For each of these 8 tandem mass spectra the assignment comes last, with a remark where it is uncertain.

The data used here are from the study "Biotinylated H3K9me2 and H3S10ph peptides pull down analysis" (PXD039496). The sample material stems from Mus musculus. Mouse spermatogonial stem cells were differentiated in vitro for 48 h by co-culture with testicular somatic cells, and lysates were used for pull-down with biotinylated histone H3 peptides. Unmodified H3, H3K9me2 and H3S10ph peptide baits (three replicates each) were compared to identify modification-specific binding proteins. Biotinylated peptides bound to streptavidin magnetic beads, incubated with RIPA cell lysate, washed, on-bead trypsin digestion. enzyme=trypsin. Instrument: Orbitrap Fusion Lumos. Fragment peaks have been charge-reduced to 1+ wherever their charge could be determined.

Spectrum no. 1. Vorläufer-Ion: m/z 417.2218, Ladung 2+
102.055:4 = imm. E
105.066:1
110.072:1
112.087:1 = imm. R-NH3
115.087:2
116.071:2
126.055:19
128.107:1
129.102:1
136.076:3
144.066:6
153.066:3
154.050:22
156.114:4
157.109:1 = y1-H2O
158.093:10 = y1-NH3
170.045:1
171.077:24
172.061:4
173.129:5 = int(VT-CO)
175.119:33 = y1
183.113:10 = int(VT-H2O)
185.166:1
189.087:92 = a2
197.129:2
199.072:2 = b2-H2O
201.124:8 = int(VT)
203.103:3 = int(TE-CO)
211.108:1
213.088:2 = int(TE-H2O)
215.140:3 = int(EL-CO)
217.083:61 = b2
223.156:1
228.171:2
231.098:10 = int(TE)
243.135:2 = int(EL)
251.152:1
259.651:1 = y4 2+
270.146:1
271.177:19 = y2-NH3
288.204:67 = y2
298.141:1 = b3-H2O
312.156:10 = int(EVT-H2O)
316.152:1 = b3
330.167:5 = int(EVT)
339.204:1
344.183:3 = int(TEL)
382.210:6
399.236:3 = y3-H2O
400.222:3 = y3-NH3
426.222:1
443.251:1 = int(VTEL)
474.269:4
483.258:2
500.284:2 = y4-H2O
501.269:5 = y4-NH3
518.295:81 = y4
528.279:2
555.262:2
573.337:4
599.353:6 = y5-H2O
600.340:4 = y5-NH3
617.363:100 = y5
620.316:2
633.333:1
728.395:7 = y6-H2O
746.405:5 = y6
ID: SEVTELR
Estimated probability: 70%
Competing matches: -

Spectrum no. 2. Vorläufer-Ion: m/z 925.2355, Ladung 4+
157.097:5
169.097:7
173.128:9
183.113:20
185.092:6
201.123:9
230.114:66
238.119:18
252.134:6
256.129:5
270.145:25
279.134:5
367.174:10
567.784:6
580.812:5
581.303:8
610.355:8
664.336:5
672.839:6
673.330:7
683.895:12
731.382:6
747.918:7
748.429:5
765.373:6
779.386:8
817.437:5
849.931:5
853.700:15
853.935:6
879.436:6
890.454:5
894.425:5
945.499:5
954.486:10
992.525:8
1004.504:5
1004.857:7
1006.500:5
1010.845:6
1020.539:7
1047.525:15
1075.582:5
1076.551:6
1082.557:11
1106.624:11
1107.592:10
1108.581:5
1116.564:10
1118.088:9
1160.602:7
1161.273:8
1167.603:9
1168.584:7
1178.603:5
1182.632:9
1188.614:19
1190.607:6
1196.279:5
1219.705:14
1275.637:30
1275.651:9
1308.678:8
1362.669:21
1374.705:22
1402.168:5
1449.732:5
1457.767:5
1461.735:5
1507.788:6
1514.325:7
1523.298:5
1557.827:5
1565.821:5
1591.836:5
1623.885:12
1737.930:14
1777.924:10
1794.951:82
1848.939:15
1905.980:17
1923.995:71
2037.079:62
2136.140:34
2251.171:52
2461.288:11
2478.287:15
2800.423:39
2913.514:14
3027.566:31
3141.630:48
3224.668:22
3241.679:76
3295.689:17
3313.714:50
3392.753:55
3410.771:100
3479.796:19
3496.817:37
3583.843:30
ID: unknown

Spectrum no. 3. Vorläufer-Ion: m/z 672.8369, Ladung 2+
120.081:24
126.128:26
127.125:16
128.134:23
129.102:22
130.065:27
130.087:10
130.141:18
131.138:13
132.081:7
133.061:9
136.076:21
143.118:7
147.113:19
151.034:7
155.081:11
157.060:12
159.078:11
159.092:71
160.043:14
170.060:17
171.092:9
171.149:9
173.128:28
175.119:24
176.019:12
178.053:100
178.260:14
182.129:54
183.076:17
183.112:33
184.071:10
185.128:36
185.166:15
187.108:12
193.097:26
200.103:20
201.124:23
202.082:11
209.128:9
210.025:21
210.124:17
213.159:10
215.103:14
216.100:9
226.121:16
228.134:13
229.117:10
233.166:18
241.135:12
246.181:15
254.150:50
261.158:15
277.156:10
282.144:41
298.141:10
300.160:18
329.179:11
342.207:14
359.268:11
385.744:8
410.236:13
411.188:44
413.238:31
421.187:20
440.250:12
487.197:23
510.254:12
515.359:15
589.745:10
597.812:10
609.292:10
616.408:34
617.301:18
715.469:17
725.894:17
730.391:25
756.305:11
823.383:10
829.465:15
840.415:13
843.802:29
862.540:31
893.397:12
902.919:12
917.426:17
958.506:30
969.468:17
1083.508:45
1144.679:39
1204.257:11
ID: none found

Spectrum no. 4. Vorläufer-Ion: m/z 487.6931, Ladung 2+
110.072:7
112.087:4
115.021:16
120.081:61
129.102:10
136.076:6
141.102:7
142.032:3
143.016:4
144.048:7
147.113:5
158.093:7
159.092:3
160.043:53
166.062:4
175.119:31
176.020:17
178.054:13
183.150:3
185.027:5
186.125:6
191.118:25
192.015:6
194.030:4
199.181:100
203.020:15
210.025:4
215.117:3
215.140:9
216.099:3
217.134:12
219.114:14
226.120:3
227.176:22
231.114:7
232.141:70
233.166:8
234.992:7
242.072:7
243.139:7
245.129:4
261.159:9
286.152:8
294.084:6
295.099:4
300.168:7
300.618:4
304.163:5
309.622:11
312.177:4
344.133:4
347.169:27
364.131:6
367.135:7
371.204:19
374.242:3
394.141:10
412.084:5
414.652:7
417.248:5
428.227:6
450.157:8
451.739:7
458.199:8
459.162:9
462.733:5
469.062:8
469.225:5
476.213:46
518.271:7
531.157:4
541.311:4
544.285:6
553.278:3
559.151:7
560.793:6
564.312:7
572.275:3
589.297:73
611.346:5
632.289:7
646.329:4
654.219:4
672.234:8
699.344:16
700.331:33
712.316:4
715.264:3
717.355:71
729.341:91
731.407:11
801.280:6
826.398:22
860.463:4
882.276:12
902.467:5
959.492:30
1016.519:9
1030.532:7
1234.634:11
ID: unassigned

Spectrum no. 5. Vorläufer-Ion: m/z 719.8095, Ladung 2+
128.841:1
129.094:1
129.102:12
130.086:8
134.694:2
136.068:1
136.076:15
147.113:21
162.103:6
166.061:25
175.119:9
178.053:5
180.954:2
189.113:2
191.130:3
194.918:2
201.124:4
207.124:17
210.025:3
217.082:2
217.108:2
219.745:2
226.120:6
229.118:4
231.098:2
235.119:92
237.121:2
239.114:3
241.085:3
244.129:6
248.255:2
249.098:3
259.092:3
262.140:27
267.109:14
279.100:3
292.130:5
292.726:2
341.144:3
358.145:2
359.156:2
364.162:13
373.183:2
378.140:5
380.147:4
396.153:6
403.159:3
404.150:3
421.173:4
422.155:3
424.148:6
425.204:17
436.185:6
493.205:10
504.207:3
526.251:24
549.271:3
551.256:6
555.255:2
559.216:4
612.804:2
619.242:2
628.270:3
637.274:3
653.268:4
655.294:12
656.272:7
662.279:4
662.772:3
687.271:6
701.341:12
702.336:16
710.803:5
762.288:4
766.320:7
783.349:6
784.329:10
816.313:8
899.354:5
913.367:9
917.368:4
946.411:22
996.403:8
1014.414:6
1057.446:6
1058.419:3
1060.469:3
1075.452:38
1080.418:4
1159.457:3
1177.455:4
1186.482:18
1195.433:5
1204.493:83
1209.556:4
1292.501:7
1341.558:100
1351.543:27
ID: none found

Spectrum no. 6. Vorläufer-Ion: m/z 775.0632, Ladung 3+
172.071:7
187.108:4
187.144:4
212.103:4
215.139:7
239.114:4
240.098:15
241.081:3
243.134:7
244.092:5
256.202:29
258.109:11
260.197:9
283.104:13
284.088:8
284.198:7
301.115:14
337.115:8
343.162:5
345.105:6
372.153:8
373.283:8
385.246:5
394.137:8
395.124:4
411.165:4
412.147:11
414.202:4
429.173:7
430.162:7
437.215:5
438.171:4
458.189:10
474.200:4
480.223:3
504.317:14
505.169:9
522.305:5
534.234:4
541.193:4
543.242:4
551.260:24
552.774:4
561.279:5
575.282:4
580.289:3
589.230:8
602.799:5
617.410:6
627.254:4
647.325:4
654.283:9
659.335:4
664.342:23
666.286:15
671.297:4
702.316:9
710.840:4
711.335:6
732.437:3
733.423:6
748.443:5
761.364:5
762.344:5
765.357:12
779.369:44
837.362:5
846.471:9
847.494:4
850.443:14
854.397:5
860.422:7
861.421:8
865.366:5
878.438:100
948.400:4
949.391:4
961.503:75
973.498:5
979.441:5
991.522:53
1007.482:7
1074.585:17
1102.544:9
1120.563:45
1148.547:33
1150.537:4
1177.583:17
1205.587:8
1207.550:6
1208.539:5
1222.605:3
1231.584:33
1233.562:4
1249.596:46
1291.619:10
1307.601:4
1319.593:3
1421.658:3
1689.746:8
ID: none found

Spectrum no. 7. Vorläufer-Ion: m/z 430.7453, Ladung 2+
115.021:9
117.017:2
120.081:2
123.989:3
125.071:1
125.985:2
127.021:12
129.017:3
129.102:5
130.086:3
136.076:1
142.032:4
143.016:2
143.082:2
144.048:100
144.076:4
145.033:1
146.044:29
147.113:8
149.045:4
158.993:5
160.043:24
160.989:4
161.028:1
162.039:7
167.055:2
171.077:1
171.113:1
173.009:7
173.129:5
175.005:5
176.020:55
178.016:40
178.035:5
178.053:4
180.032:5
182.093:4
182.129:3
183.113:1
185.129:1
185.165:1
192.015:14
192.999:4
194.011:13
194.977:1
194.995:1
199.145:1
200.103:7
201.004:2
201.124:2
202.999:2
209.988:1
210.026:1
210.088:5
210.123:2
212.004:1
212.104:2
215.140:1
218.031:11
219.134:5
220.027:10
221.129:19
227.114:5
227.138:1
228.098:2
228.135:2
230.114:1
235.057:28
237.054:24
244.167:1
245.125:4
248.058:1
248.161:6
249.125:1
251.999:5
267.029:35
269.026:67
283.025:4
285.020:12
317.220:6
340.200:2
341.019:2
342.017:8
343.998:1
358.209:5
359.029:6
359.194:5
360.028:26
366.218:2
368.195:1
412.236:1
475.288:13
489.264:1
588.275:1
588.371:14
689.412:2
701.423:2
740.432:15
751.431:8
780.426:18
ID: no peptide assigned

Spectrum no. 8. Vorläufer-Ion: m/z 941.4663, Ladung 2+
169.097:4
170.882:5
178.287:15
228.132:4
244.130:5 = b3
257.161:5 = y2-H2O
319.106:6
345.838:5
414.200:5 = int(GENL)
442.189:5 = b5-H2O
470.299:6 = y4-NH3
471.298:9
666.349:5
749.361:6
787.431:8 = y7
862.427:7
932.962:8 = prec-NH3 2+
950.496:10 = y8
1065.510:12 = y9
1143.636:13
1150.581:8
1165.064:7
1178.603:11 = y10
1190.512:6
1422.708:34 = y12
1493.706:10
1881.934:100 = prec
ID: AATESPFLDYGENLVQK
Estimated probability: 90%
Competing matches: -